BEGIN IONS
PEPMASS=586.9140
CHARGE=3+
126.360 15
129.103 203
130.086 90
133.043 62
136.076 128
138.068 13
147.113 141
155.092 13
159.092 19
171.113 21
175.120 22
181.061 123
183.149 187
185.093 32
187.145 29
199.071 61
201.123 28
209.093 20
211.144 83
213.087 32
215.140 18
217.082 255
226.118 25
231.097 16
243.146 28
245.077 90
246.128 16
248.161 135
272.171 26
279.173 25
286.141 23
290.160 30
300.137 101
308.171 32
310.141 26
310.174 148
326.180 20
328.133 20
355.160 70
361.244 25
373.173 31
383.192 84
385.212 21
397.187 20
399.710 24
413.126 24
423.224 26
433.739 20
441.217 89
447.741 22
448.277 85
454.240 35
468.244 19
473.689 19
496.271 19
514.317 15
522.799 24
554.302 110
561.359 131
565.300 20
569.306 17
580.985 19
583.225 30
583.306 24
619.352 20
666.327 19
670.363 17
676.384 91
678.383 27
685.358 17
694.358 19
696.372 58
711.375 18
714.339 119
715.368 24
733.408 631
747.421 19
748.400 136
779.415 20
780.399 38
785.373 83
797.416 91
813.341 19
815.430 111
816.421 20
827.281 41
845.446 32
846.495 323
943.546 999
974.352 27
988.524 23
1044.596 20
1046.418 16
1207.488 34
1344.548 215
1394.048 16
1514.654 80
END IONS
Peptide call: DEGLHC[+57.0215]DFAC[+57.0215]LMYK
Chance of being right: 0.99
PTMs: carbamidomethylation on C6 and carbamidomethylation on C10 | Monoisotopic mass: 1757.7211 Da | Mass error: -0.6 ppm | Intensity explained: 29% | Order not shown by the fragments: D1-E2, G3-L4, C6-F8
Peak annotations: 217.082 a2, 1344.548 y10, 129.103 y1-H2O, 310.174 y2, 147.113 y1, 136.076 imm(Y), 714.339 y5, 554.302 y4, 245.077 b2, 130.086 y1-NH3, 441.217 y3, 785.373 y6, 1514.654 y12, 133.043 imm(C(cam)), 1207.488 y9, 308.171 internal GLH, 974.352 b8, 413.126 internal HC[+57.0215]D, 813.341 y13-H2O++

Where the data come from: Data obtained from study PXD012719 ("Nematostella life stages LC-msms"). Species: Nematostella vectensis. Eggs dejellied with cysteine; lysis in 8 M urea/ammonium bicarbonate, DTT/iodoacetamide, trypsin digestion, C18 StageTip desalting; nanoUHPLC 180-min gradient on 50 cm PepMap C18, Q Exactive Plus, data-dependent top-15 HCD. Digestion was done with trypsin. Note that fragments of known charge are reported as if singly charged.